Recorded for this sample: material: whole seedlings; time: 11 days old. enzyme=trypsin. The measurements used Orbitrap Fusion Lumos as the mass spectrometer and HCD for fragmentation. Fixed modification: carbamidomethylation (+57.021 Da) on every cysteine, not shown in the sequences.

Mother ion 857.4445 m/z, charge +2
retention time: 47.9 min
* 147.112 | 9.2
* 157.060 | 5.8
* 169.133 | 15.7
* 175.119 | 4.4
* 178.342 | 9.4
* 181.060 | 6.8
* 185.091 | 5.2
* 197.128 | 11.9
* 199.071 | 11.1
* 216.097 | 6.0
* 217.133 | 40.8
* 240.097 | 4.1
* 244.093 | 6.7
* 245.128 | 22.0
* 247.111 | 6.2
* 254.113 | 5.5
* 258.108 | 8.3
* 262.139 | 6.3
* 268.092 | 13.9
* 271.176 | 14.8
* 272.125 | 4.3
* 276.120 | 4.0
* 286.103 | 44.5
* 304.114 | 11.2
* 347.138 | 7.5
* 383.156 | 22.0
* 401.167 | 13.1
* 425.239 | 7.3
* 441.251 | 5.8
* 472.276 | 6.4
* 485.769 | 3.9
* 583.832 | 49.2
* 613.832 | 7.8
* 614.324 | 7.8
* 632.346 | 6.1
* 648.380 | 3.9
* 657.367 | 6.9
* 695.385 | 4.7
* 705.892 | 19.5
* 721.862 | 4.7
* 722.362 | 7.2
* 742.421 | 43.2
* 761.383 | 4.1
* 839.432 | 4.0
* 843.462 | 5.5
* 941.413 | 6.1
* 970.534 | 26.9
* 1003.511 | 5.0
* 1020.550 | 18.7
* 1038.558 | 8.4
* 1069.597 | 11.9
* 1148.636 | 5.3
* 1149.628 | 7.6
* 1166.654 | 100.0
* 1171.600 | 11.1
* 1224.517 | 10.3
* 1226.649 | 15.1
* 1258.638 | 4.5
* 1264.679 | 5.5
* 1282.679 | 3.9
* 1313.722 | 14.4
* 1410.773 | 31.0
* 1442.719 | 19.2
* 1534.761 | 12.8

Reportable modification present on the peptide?
Yes, record acetylation on the N-terminus.

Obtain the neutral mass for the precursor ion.
Evaluating 2 × (m/z − 1.00728) gives 1712.874 Da.

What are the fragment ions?
147.112,y1 +K
262.139,y2 +D
472.276,y4 +PI
742.421,y6 +NR
970.534,y8 +LD
485.769,y8++
1069.597,y9 +V
1166.654,y10 +P
583.832,y10++
1313.722,y11 +F
657.367,y11++
1410.773,y12 +P
705.892,y12++
304.114,b3 +(ac)-SSS
401.167,b4 +P
1148.636,y10-H2O
1149.628,y10-NH3
199.071,b2-H2O
286.103,b3-H2O
383.156,b4-H2O
839.432,b8-H2O
276.120,a3
169.133,internal-PV-CO
185.091,internal-SP
197.128,internal-PV
217.133,internal-PF-CO
245.128,internal-PF
254.113,internal-SSP-H2O
272.125,internal-SSP
425.239,internal-PVLD
441.251,internal-PFPV
695.385,internal-PVLDNR

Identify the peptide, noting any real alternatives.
{"(ac)-SSSPFPVLDNRPIDK": "99%"}

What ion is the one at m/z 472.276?
At m/z 472.276 the ion is y4, which denotes the last 4 residues (PIDK), charge 1+.

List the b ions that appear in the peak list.
b3 and b4.